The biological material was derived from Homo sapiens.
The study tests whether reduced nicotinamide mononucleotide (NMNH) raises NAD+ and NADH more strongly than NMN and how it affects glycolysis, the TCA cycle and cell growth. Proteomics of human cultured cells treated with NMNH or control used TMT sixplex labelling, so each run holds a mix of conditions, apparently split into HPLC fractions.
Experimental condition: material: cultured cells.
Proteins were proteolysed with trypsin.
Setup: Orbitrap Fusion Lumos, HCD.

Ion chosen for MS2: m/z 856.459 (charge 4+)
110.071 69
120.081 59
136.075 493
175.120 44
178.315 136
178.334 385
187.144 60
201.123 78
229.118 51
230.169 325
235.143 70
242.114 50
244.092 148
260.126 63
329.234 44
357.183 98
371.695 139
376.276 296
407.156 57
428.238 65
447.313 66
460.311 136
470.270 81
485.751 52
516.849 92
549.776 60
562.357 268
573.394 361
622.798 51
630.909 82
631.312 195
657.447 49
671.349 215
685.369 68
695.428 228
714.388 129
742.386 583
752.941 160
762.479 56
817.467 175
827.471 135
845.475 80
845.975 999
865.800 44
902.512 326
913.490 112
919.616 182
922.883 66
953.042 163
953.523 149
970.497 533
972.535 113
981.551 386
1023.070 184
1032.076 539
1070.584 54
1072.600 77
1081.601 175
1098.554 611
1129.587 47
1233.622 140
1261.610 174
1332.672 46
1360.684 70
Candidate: RAEISNAIDQYVTGTIGEDEDLIK[TMT6plex]WK[TMT6plex]
Certainty: very high, 99%
Formula: C146[13C]8H246N36[15N]2O49 | Matched intensity: 83% | Backbone bonds with an ion: 21 of 25 | Protein's organism: Homo sapiens | Precursor neutral mass: 3421.807 Da | Residues the ladder does not order: R1-I4, S5-N6
Marked peaks: 845.975 y10^2, 1098.554 b10, 742.386 b7, 1032.076 y14^2, 970.497 b9, 136.075 immonium Y, 981.551 y13^2, 573.394 y5^2, 902.512 y11^2, 230.169 whole tag, 376.276 y1, 562.357 y2, 695.428 y7^2, 671.349 b6, 631.312 b11^2, 1023.070 y14-18^2, 919.616 y3, 817.467 y9^2, 1081.601 y15^2, 1261.610 b11, 953.042 y12^2, 752.941 y8^2, 244.092 internal DQ, 1233.622 a11, 371.695 b7^2, 460.311 y3^2, 714.388 a7, 972.535 y13-18^2, 516.849 y4^2, 630.909 y6^2, 470.270 b4, 201.123 internal IS, 1072.600 y15-18^2, 1360.684 b12, 428.238 b8^2, 260.126 internal TGT, 549.776 b10^2, 407.156 internal DQY, 485.751 b9^2, 622.798 b11-17^2, 229.118 internal ID, 242.114 internal TGT-18